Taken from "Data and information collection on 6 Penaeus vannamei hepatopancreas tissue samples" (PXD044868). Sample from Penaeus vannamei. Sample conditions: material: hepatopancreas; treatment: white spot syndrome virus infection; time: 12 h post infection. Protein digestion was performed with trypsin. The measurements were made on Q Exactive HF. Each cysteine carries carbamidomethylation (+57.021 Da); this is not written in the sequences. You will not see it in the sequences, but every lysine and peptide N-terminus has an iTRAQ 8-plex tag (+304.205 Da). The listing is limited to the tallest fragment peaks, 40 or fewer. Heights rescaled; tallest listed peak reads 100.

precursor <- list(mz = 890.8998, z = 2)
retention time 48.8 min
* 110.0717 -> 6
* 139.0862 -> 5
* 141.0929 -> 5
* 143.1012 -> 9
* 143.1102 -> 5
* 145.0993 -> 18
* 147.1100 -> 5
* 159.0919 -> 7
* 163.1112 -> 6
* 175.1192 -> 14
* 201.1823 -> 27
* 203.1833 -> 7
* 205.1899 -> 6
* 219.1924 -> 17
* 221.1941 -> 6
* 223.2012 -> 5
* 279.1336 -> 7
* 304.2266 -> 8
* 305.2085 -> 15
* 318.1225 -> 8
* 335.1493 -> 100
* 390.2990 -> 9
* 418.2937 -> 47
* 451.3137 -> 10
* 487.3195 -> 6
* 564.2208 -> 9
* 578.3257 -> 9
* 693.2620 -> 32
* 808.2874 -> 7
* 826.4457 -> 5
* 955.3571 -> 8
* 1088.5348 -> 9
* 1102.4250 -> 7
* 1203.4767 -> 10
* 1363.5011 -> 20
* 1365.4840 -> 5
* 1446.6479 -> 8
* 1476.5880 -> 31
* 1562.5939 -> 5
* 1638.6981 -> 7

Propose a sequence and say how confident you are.
LCTFFDENDCR (firm)

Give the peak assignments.
175.1192 y1+; 318.1225 y2-NH3+; 335.1493 y2+; 390.2990 a1+; 418.2937 b1+; 564.2208 y4+; 578.3257 b2+; 693.2620 y5+; 808.2874 y6+; 826.4457 b4+; 955.3571 y7+; 1088.5348 b6+; 1102.4250 y8+; 1203.4767 y9+; 1363.5011 y10+; 1446.6479 b9+